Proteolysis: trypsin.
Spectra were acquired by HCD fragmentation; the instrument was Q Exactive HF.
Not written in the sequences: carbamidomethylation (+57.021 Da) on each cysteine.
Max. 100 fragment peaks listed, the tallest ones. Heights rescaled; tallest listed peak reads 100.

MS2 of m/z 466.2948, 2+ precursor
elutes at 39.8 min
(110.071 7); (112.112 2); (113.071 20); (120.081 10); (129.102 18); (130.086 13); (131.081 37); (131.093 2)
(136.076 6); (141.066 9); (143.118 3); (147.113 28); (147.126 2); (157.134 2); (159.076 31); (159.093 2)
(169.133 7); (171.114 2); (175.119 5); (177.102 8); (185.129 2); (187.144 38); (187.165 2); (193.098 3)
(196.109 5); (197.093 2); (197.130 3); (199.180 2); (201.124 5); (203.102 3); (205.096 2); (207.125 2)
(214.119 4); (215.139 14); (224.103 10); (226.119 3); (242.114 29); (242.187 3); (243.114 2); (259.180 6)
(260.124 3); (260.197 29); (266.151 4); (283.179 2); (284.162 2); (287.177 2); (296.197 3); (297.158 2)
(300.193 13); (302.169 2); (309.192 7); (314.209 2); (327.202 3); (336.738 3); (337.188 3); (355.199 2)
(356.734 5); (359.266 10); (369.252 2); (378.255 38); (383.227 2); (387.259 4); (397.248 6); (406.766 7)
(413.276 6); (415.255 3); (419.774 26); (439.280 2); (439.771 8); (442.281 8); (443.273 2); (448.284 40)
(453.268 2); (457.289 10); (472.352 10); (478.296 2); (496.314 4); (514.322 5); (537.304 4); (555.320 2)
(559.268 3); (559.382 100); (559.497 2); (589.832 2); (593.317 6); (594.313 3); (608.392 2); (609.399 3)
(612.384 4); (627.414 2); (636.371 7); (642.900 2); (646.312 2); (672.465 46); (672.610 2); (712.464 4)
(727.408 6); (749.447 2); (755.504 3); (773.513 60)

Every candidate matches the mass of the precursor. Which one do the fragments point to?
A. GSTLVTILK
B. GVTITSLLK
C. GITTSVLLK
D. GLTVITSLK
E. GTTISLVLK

E, peptide GTTISLVLK. Looking at matched b and y ions, we get 2 for A, 2 for B, 5 for C, 4 for D and 11 for E.

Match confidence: 0.99
Assigned peaks:
y1-H2O 129.102
y1-NH3 130.086
a2 131.081
b2-H2O 141.066
y1 147.113
b2 159.076
internal-TI-CO 187.144
internal-TI-H2O 197.130
internal-IS 201.124
internal-TT 203.102
internal-TI 215.139
b3-H2O 242.114
y2-H2O 242.187
b3-H2O iso1 243.114
b3 260.124
y2 260.197
internal-TIS-H2O 284.162
internal-ISL-H2O 296.197
internal-SLV 300.193
internal-TIS 302.169
internal-ISL 314.209
y6++ 336.738
b4-H2O 355.199
y3 359.266
y7-H2O++ 378.255
y7++ 387.259
internal-ISLV 413.276
internal-TISL 415.255
precursor-H2O++ 457.289
y4 472.352
y5 559.382
y6 672.465
y7-H2O 755.504
y7 773.513